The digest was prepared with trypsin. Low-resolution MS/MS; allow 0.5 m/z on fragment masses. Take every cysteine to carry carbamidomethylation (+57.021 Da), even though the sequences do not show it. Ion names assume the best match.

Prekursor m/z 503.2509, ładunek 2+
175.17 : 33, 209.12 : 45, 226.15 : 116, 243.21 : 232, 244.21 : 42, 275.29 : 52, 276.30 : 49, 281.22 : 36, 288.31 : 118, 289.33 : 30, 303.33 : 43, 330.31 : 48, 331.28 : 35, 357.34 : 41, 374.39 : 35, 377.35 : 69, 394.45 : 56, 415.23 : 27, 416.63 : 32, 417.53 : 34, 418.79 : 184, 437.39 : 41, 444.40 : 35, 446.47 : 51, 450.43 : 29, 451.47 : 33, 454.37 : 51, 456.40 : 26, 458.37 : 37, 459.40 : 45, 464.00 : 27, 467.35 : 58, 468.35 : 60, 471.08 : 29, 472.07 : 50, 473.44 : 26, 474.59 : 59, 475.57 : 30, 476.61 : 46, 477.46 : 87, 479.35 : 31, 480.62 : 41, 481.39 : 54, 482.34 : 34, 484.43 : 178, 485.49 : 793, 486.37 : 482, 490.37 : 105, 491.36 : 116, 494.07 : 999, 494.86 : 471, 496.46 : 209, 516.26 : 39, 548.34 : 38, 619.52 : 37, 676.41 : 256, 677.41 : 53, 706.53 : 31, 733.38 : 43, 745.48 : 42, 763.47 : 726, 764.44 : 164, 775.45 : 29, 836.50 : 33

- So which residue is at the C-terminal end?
  That is arginine (R).

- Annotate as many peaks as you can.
  * 175.17 = y1
* 377.35 = y3
* 490.37 = y4
* 676.41 = y6
* 763.47 = y7
* 243.21 = b2
* 516.26 = b5
* 745.48 = y7-H2O
* 226.15 = b2-NH3
* 494.07 = prec-H2O^2
* 677.41 = y6+i
* 764.44 = y7+i

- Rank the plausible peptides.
  NQSGELTTR
Assignment confidence: high, 99%